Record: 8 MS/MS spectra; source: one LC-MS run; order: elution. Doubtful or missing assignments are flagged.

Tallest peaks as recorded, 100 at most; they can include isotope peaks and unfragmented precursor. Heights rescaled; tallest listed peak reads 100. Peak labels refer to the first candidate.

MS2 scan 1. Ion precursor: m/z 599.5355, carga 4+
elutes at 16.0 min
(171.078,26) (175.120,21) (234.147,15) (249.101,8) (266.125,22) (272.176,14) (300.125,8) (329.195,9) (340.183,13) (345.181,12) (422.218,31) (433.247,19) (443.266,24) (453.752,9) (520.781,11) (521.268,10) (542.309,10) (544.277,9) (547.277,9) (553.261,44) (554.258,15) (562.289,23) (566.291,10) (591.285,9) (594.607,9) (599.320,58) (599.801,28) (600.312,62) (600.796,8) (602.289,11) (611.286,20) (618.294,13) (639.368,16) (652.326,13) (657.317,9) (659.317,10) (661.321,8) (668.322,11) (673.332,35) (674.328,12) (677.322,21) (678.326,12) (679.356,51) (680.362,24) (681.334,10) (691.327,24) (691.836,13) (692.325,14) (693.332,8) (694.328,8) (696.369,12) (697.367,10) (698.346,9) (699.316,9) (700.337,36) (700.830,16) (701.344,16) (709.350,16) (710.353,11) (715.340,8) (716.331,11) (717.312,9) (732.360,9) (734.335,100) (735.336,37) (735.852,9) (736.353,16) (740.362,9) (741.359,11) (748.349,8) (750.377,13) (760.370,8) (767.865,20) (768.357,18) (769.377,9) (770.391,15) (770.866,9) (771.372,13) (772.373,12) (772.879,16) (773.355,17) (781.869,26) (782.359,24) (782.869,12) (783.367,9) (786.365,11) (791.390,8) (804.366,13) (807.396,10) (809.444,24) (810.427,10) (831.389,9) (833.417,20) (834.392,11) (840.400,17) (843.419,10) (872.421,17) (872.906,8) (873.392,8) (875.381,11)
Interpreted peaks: -
Candidate peptides: none found

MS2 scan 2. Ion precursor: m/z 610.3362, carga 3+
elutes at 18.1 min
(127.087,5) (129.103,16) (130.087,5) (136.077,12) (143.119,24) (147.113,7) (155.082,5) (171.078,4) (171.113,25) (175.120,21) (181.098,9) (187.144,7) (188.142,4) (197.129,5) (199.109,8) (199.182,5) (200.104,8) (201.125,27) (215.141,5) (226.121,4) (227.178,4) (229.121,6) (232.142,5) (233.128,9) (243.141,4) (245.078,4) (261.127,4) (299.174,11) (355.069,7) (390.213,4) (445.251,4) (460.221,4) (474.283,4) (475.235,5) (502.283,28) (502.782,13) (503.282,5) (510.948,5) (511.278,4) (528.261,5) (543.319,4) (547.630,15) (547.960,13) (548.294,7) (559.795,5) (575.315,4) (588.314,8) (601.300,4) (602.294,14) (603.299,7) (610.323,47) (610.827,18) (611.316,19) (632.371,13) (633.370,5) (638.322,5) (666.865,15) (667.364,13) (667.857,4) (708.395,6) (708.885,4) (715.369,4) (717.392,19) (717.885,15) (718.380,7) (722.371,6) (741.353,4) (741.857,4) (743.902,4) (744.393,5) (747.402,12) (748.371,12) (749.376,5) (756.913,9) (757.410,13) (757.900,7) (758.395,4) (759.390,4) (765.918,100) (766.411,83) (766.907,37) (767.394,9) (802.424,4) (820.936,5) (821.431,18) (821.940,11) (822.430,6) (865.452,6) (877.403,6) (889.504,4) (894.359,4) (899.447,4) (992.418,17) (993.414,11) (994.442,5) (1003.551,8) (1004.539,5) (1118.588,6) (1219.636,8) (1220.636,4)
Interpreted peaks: 175.120 -> y1 +R, 632.371 -> y6, 747.402 -> y7 +D, 889.504 -> y8 +K[Methyl], 445.251 -> y8(2+), 1003.551 -> y9 +N, 502.283 -> y9(2+), 1118.588 -> y10 +D, 559.795 -> y10(2+), 1219.636 -> y11 +T, 666.865 -> y12(2+) +I, 717.392 -> y13(2+) +T, 765.918 -> y14(2+) +P, 510.948 -> y14(3+), 865.452 -> y16(2+) +AQ, 171.113 -> b2 +VA, 299.174 -> b3 +Q, 708.395 -> y13-18(2+), 708.885 -> y13-17(2+), 756.913 -> y14-18(2+), 757.410 -> y14-17(2+), 820.936 -> y15-18(2+), 821.431 -> y15-17(2+), 143.119 -> a2, 181.098 -> int(PT-18), 187.144 -> int(TI-28), 197.129 -> int(TI-18), 199.109 -> int(PT), 200.104 -> int(AQ), 201.125 -> int(TV), 215.141 -> int(TI), 226.121 -> int(QP), 502.782 -> y9(2+) M+1, 503.282 -> y9(2+) M+2, 511.278 -> y14(3+) M+1, 633.370 -> y6 M+1, 667.364 -> y12(2+) M+1, 821.940 -> y15-17(2+) M+1, 1220.636 -> y11 M+1
Candidate peptides:
- VAQPTITDNK[Methyl]DGTVTVR, probability 90%
Elemental formula: C77H133N23O28
Stretches of unproven order: G12-V16

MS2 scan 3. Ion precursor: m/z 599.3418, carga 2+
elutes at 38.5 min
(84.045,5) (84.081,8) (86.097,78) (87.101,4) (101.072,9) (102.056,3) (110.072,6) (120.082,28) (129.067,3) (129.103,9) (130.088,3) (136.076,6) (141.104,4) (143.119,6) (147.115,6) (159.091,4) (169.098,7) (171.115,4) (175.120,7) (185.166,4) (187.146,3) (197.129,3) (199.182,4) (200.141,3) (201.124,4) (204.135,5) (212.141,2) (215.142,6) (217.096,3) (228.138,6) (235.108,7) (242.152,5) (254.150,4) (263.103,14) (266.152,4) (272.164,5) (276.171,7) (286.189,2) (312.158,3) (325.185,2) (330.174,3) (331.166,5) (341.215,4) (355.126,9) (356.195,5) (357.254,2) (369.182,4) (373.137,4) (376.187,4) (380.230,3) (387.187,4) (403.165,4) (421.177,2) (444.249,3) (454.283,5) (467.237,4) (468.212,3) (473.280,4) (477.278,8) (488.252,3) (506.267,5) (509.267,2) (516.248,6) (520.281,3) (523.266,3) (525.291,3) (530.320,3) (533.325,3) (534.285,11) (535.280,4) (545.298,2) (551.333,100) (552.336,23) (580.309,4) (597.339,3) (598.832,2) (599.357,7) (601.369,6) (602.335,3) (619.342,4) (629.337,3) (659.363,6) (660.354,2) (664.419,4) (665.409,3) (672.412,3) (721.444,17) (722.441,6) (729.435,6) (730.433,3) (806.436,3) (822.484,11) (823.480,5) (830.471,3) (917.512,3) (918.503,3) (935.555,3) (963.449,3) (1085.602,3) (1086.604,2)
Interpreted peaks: 286.189 -> y2 +PR[Methyl], 454.283 -> y4 +PA, 551.333 -> y5 +P, 276.171 -> y5(2+), 664.419 -> y6 +I, 721.444 -> y7 +G, 822.484 -> y8 +T, 935.555 -> y9 +L, 263.103 -> b2 +FD, 376.187 -> b3 +L, 516.248 -> b5-18, 629.337 -> b6-18, 235.108 -> a2, 141.104 -> int(PA-28), 143.119 -> int(GI-28), 169.098 -> int(PA), 171.115 -> int(GI), 187.146 -> int(LT-28), 197.129 -> int(LT-18), 215.142 -> int(LT), 254.150 -> int(LTG-18), 266.152 -> int(PPA), 272.164 -> int(LTG), 387.187 -> int(DLTG), 86.097 -> immonium L/I, 120.082 -> immonium F, 87.101 -> immonium L/I M+1, 552.336 -> y5 M+1, 823.480 -> y8 M+1
Candidate peptides:
- FDLTGIPPAPR[Methyl], probability 60%
- something unlisted, probability 40%

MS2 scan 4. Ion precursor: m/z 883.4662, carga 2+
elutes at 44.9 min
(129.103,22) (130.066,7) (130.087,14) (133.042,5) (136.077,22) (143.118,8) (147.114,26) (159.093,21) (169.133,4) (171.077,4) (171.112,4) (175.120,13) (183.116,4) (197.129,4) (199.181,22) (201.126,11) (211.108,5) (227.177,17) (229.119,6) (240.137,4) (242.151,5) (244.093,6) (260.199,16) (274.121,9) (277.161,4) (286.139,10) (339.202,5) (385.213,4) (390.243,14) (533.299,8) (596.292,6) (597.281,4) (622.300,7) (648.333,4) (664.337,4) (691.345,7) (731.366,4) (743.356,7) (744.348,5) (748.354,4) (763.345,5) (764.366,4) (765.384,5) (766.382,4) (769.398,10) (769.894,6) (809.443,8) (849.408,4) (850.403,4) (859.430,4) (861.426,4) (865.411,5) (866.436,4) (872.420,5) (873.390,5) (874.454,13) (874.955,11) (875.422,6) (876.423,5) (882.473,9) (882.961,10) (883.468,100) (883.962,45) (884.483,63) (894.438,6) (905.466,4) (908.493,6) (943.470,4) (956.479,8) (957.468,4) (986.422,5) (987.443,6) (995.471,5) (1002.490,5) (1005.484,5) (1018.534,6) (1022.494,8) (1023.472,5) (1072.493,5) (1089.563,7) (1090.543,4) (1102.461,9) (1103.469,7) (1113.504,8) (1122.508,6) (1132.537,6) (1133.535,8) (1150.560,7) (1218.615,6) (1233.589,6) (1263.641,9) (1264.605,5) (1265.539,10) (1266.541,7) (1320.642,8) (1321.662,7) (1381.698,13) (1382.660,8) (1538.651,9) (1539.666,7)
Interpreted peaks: 147.114 -> y1 +K, 260.199 -> y2 +L, 533.299 -> y4 +SW, 648.333 -> y5 +D, 905.466 -> y7 +K[Methyl]D, 1218.615 -> y10 +EAL, 1381.698 -> y11 +Y, 691.345 -> y11(2+), 769.398 -> y13(2+) +GV, 229.119 -> b2 +EV, 286.139 -> b3 +G, 385.213 -> b4 +V, 748.354 -> b7 +YEA, 861.426 -> b8 +L, 1233.589 -> b11 +K[Methyl]DD, 1320.642 -> b12 +S, 129.103 -> y1-18, 130.087 -> y1-17, 211.108 -> b2-18, 201.126 -> a2, 874.454 -> prec-18(2+), 136.077 -> immonium Y, 159.093 -> immonium W, 769.894 -> y13(2+) M+1, 874.955 -> prec-18(2+) M+1
Candidate peptides:
- EVGVYEALK[Methyl]DDSWLK, probability 65%
- EVGVYEALKD[Methyl]DSWLK, probability 25%
Same sequence; the site is what is uncertain.

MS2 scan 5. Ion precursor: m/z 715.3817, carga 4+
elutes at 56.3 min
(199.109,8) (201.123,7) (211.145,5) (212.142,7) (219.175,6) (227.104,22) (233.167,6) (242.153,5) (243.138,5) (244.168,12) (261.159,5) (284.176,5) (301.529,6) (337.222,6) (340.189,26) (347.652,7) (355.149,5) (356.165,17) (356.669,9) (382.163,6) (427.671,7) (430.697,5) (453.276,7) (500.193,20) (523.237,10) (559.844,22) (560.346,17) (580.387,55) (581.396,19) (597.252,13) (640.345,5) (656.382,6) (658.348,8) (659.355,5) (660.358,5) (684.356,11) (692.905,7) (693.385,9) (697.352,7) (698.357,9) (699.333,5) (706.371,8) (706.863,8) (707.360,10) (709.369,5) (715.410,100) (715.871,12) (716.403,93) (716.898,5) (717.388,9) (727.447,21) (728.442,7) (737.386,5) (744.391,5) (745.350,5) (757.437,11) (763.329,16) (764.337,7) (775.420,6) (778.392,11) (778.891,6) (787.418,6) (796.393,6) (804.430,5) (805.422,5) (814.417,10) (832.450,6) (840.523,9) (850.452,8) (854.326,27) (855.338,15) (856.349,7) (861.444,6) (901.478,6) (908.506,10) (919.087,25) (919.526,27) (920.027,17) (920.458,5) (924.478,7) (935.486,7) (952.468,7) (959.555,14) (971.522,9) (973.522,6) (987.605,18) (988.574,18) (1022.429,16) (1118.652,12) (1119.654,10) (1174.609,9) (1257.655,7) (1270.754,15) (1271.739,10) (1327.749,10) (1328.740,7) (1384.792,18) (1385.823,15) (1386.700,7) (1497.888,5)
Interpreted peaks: 244.168 -> y2 +PK, 580.387 -> y5 +PPK[Methyl], 727.447 -> y6 +F, 840.523 -> y7 +L, 987.605 -> y8 +F, 1270.754 -> y11 +PSV, 1384.792 -> y13 +GG, 692.905 -> y13(2+), 1497.888 -> y14 +L, 500.193 -> b4, 597.252 -> b5 +P, 347.652 -> b6(2+) +P, 854.326 -> b7 +C[Carbamidomethyl], 427.671 -> b7(2+), 1022.429 -> b9 +PA, 337.222 -> int(PPK[Methyl]), 340.189 -> int(PEL), 523.237 -> int(PPC[Carbamidomethyl]PA), 581.396 -> y5 M+1
Candidate peptides:
- THTC[Carbamidomethyl]PPC[Carbamidomethyl]PAPELLGGPSVFLFPPK[Methyl]PK, probability 85%
- something unlisted, probability 15%
Elemental formula: C133H204N32O34S2
Stretches of unproven order: T1-C4, P8-A9, P10-L12, P16-V18, P22-K24, P25-K26

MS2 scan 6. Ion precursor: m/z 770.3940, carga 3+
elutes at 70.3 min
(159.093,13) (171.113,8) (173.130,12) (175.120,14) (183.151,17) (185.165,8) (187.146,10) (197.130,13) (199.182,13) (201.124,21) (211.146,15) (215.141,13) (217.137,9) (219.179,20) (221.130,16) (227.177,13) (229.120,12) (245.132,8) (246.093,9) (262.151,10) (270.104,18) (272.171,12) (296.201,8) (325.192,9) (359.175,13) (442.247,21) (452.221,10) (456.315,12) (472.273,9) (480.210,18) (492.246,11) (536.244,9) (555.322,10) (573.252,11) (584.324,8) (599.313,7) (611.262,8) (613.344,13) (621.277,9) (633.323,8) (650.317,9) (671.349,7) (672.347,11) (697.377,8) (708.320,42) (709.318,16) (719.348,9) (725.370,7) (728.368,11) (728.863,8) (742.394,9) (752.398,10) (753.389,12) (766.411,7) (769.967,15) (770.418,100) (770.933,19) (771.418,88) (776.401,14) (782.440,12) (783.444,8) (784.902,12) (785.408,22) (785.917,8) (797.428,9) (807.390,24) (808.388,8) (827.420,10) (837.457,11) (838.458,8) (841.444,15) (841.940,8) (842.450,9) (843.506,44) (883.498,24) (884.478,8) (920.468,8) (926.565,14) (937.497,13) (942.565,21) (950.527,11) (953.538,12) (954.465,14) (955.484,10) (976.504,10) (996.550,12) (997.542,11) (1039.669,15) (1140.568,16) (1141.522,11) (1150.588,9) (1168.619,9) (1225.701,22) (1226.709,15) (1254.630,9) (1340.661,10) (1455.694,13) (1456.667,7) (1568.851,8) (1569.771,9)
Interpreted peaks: 442.247 -> y3 +H[Carbamidomethyl]TK, 555.322 -> y4 +I, 782.440 -> y6 +NL, 883.498 -> y7 +T, 1168.619 -> y10 +GDL, 1340.661 -> y12 +DG, 1455.694 -> y13 +D, 728.368 -> y13(2+), 784.902 -> y14(2+) +L, 841.444 -> y15(2+) +I, 270.104 -> b3 +DGP, 1141.522 -> b11, 719.348 -> y13-18(2+), 776.401 -> y14-17(2+), 955.484 -> y17-17(2+), 480.210 -> b5-17, 728.863 -> y13(2+) M+1, 783.444 -> y6 M+1, 785.408 -> y14(2+) M+1, 841.940 -> y15(2+) M+1
Candidate peptides:
- DGPLNMILDDGGDLTNLIH[Carbamidomethyl]TK, probability 70%
- something unlisted, probability 30%

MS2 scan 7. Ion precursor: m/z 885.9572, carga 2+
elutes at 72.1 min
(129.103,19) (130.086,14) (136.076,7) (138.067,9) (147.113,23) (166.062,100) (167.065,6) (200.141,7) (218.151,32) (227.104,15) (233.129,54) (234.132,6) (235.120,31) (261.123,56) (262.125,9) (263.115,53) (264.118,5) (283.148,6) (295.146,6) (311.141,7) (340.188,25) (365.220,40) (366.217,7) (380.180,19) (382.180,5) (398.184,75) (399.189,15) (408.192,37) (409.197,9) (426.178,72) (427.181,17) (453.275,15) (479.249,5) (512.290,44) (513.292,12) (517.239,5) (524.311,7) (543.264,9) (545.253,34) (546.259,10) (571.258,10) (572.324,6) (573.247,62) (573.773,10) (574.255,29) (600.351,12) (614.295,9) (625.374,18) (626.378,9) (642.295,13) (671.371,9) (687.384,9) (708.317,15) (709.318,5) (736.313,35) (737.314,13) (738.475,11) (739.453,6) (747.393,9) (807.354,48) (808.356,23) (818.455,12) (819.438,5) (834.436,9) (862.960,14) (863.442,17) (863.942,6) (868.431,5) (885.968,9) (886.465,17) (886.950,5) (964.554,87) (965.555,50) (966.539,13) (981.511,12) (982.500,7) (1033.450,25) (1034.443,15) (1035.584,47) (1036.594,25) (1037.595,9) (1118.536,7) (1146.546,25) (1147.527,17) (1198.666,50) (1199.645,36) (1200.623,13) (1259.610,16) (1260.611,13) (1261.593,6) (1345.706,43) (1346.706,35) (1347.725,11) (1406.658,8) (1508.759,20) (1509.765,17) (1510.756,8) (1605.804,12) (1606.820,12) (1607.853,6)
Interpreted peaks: 147.113 -> y1 +K, 218.151 -> y2 +A, 365.220 -> y3 +F, 512.290 -> y4 +F, 625.374 -> y5 +L, 964.554 -> y8 +PEL, 1035.584 -> y9 +A, 1198.666 -> y10 +Y, 1345.706 -> y11 +F, 1508.759 -> y12 +Y, 1605.804 -> y13 +P, 166.062 -> b1 +[Formyl]-H, 263.115 -> b2 +P, 426.178 -> b3 +Y, 573.247 -> b4 +F, 736.313 -> b5 +Y, 807.354 -> b6 +A, 1033.450 -> b8 +PE, 1146.546 -> b9 +L, 573.773 -> b9(2+), 1259.610 -> b10 +L, 1406.658 -> b11 +F, 129.103 -> y1-18, 130.086 -> y1-17, 200.141 -> y2-18, 138.067 -> a1, 235.120 -> a2, 398.184 -> a3, 545.253 -> a4, 708.317 -> a5, 1118.536 -> a9, 227.104 -> int(PE), 233.129 -> int(PY-28), 261.123 -> int(PY), 283.148 -> int(YF-28), 295.146 -> int(FF), 311.141 -> int(YF), 340.188 -> int(PEL), 382.180 -> int(FYA), 408.192 -> int(PYF), 453.275 -> int(PELL), 571.258 -> int(PYFY), 642.295 -> int(PYFYA), 136.076 -> immonium Y, 167.065 -> b1 M+1, 234.132 -> int(PY-28) M+1, 262.125 -> int(PY) M+1, 264.118 -> b2 M+1, 399.189 -> a3 M+1, 409.197 -> int(PYF) M+1, 427.181 -> b3 M+1, 513.292 -> y4 M+1, 546.259 -> a4 M+1, 574.255 -> b4 M+1, 626.378 -> y5 M+1, 709.318 -> a5 M+1, 737.314 -> b5 M+1, 808.356 -> b6 M+1, 965.555 -> y8 M+1, 1036.594 -> y9 M+1, 1037.595 -> y9 M+2, 1260.611 -> b10 M+1, 1346.706 -> y11 M+1, 1509.765 -> y12 M+1, 1510.756 -> y12 M+2, 1606.820 -> y13 M+1
Candidate peptides:
- [Formyl]-HPYFYAPELLFFAK, probability 80%
- something unlisted, probability 20%

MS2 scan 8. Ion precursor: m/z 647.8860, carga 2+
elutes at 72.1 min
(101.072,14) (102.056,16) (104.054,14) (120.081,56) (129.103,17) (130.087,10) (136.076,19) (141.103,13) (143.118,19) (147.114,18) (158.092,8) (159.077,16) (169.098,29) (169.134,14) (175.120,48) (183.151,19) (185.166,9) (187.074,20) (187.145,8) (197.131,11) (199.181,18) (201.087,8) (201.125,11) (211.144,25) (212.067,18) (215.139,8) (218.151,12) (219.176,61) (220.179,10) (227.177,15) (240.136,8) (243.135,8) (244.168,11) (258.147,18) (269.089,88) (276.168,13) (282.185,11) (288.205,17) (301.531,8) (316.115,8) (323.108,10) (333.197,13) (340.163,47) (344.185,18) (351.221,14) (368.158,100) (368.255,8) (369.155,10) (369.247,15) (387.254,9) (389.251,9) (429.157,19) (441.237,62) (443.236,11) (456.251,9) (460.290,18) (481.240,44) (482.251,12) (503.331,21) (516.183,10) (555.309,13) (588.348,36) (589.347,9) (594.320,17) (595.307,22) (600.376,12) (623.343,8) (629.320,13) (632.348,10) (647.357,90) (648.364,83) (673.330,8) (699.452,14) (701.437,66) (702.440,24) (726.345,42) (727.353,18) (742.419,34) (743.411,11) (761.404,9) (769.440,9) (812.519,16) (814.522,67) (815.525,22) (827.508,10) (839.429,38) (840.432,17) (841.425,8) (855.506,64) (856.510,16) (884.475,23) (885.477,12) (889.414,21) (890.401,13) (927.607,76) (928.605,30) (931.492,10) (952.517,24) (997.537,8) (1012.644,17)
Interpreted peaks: 175.120 -> y1 +R, 276.168 -> y2 +T, 389.251 -> y3 +L, 460.290 -> y4 +A, 588.348 -> y5 +Q, 701.437 -> y6 +L, 351.221 -> y6(2+), 814.522 -> y7 +L, 927.607 -> y8 +L, 212.067 -> b2 +ND[Dehydrated], 269.089 -> b3 +G, 368.158 -> b4 +V, 481.240 -> b5 +L, 594.320 -> b6 +L, 158.092 -> y1-17, 340.163 -> a4, 101.072 -> immonium Q, 589.347 -> y5 M+1, 702.440 -> y6 M+1, 815.525 -> y7 M+1, 928.605 -> y8 M+1
Candidate peptides:
- ND[Dehydrated]GVLLLQALTR, probability 90%
Elemental formula: C57H99N17O17
Stretches of unproven order: N1-D2

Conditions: Sample organism: Homo sapiens. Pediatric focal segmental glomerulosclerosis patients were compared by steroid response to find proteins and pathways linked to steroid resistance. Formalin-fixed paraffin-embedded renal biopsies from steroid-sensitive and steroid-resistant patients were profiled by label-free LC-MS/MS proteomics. Sample conditions: material: kidney biopsy, formalin-fixed paraffin-embedded; clinical group: focal segmental glomerulosclerosis (children). The protein sample was treated with trypsin for digestion. For these measurements the instrument was Q Exactive HF and fragmentation was done by HCD.